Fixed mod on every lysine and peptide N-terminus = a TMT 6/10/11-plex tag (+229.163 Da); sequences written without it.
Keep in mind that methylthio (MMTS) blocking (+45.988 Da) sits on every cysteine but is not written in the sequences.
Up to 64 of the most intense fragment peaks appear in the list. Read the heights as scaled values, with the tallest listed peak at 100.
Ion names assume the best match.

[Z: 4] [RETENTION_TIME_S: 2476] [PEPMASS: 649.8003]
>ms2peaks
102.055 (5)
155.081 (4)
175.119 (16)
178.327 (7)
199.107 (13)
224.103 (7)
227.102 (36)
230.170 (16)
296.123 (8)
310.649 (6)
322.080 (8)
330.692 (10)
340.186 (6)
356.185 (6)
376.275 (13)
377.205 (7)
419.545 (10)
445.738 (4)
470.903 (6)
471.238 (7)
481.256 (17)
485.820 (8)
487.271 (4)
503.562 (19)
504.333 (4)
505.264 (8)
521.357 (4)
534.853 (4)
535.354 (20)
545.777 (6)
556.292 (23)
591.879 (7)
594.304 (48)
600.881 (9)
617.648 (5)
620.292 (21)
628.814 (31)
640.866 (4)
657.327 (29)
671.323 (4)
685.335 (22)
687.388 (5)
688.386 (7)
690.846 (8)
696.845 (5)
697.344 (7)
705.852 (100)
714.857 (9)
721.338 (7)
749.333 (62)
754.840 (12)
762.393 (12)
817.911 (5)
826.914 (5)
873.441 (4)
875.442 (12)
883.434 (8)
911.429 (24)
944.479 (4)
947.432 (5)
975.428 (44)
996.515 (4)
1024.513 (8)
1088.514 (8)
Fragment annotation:
102.06  imm E
155.08  internal PG
175.12  y1
199.11  internal EP-CO
227.10  internal EP
230.17  intact tag
322.08  internal PGS[Phospho]
330.69  y5 2+
340.19  internal PEL
377.21  b1
445.74  y7 2+
481.26  y8 2+
503.56  y13 3+
505.26  b2
545.78  y9 2+
556.29  b3-CH4SO
594.30  y10 2+
620.29  b3
628.81  y11-H3PO4 2+
657.33  y12-H3PO4 2+
685.34  b4-CH4SO
705.85  y13-H3PO4 2+
721.34  a4
749.33  b4
754.84  y13 2+
762.39  y14-H3PO4 2+
826.91  y15-H3PO4 2+
873.44  y7-NH3
875.44  y16-H3PO4 2+
911.43  b6-CH4SO
944.48  y8-NH3
947.43  a6
975.43  b6
1024.51  b7-CH4SO
1088.51  b7
Match: M[Oxidation]QDEPELPGS[Phospho]PEATETRVER
ID confidence: firm, 99%
Other contenders: -
Chemical formula: C101[13C]4H172N28[15N]O43PS | Mass error: -0.2 ppm | From protein: Junctional sarcoplasmic reticulum protein 1 (Jsrp1, Q3MI48) | Species: Mus musculus | Observed mass: 2595.172 Da

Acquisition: The sample comes from Mus musculus. Experimental condition: strain: C57BL/6J; material: quadriceps muscle; extract: TiO2 phosphopeptide enrichment (acetyl-lysine flow-through); sex: male; mixed groups: young, aged, aged + Corylin, pooled reference. enzyme=trypsin. The spectra were recorded on Orbitrap Fusion Lumos.